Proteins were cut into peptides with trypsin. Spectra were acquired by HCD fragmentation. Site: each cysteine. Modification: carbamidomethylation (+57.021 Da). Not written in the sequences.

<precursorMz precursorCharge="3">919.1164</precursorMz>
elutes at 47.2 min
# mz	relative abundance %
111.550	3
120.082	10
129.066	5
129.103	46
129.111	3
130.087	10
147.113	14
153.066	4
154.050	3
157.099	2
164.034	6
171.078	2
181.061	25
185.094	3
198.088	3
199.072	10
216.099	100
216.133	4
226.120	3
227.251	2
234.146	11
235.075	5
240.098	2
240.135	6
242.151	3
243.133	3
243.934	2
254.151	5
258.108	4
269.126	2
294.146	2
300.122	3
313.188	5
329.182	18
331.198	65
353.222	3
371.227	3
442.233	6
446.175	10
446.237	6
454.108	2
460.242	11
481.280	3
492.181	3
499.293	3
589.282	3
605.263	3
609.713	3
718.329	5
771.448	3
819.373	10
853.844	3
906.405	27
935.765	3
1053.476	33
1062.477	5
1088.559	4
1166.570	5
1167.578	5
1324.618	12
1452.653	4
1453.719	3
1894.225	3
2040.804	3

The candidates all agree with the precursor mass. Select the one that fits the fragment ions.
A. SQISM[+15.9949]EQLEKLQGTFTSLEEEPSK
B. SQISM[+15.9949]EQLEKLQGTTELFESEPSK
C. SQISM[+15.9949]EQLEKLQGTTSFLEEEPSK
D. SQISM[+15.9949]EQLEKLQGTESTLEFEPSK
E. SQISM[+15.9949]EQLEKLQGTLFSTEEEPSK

SQISM[+15.9949]EQLEKLQGTLFSTEEEPSK, choice E. Matched ions (b and y): 11 for A, 9 for B, 11 for C, 9 for D and 14 for E.

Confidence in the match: 0.99
Identified fragments:
- y1, 147.113
- y2, 234.146
- y3, 331.198
- y4, 460.242
- y5, 589.282
- y6, 718.329
- y7, 819.373
- y8, 906.405
- y9, 1053.476
- y10, 1166.570
- y12, 1324.618
- b2, 216.099
- b3, 329.182
- b9, 1062.477
- y1-H2O, 129.103
- y1-NH3, 130.087
- y2-H2O, 216.133
- y3-H2O, 313.188
- y3-H2O++, 157.099
- y4-H2O, 442.233
- b2-H2O, 198.088
- b2-NH3, 199.072
- int PS, 185.094
- int SM[+15.9949], 235.075
- int EQ-H2O, 240.098
- int QI, 242.151
- int LE, 243.133
- int EQ, 258.108
- int LEK-H2O, 353.222
- int LEK, 371.227
- int SM[+15.9949]EQ, 492.181
- immonium F, 120.082
- y10 isotope, 1167.578